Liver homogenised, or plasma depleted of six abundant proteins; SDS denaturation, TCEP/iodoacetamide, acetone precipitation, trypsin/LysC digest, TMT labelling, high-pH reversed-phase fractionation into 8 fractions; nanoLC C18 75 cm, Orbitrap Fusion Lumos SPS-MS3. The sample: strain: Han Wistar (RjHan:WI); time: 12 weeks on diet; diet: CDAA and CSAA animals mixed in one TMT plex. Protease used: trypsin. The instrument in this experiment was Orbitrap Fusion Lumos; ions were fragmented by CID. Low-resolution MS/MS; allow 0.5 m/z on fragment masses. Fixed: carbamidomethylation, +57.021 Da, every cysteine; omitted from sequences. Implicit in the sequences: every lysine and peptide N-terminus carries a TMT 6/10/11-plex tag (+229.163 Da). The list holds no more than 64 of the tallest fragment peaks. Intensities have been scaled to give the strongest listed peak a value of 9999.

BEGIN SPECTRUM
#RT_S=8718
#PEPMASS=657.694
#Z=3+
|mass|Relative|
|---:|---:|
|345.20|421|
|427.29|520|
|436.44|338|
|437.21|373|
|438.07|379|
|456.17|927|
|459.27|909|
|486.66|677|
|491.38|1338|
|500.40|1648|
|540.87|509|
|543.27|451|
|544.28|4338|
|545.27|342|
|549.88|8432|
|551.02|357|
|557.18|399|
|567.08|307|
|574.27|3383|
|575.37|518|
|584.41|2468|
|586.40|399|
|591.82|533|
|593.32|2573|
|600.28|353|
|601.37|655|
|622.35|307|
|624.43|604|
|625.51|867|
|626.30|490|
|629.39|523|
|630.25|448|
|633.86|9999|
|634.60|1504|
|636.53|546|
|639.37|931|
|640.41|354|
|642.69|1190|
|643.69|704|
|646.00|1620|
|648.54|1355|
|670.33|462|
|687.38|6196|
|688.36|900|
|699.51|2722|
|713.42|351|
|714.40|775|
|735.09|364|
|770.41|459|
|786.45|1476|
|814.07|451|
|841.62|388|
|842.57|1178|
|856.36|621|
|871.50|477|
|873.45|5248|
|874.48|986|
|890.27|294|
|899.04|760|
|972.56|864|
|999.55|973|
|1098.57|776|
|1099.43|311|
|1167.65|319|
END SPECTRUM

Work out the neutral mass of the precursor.
Take the m/z, subtract 1.00728, multiply what remains by 3, and you get 1970.060 Da.

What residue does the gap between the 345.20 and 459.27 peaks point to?
gap=114.07; residue=asparagine (N); residue mass=114.04

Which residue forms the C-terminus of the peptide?
R = arginine.

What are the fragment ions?
345.20 y3, 427.29 b2-H2O, 437.21 y8^2, 459.27 y4, 500.40 b7^2, 544.28 b3, 545.27 b3 iso1, 549.88 b8^2, 574.27 y5, 575.37 y5 iso1, 584.41 b9-H2O^2, 593.32 b9^2, 601.37 y11^2, 624.43 b4-NH3, 633.86 b10-H2O^2, 642.69 b10^2, 670.33 y6-NH3, 687.38 y6, 688.36 y6 iso1, 699.51 b11^2, 714.40 y13^2, 770.41 b5, 786.45 y7, 814.07 b13^2, 842.57 b14^2, 871.50 b6, 873.45 y8, 874.48 y8 iso1, 899.04 b15^2, 972.56 y9, 999.55 b7, 1098.57 b8, 1099.43 b8 iso1, 1167.65 b9-H2O

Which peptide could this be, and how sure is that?
QSVPETQVSVLDNGLR
P(correct): 99%

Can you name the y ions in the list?
y3, y4, y5, y6, y7, y8, y9, y11 and y13.

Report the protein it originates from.
Cytochrome b-c1 complex subunit 1, mitochondrial (Uqcrc1, Q68FY0), residues 43 to 58.